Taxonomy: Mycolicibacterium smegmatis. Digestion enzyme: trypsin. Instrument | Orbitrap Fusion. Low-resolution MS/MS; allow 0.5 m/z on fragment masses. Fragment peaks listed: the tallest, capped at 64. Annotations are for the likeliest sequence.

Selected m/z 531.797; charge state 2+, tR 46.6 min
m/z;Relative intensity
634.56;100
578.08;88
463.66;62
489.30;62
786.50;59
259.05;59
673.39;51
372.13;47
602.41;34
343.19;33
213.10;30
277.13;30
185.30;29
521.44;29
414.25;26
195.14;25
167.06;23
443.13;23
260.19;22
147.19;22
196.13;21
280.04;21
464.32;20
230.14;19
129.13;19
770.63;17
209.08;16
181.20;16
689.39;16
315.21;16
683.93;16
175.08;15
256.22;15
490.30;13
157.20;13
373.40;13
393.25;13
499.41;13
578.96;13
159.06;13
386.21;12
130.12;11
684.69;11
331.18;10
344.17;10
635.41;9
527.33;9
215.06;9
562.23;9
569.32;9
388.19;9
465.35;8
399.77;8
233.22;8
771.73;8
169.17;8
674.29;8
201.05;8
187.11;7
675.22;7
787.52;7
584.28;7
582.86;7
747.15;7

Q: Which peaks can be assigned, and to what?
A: 147.19 is y1 +K | 260.19 is y2 +I | 331.18 is y3 +A | 388.19 is y4 +G | 489.30 is y5 +T | 602.41 is y6 +I | 673.39 is y7 +A | 786.50 is y8 +L | 277.13 is b2 +EM[+15.9949] | 129.13 is y1-H2O | 584.28 is y6-H2O | 259.05 is b2-H2O | 372.13 is b3-H2O | 443.13 is b4-H2O | 490.30 is y5 13C | 674.29 is y7 13C | 787.52 is y8 13C

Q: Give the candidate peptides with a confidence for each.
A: EM[+15.9949]LAITGAIK (high, 99%)

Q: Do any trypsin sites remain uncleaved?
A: The peptide contains none.

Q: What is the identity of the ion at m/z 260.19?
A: m/z 260.19 represents y2, namely the last 2 residues (IK), charge 1+.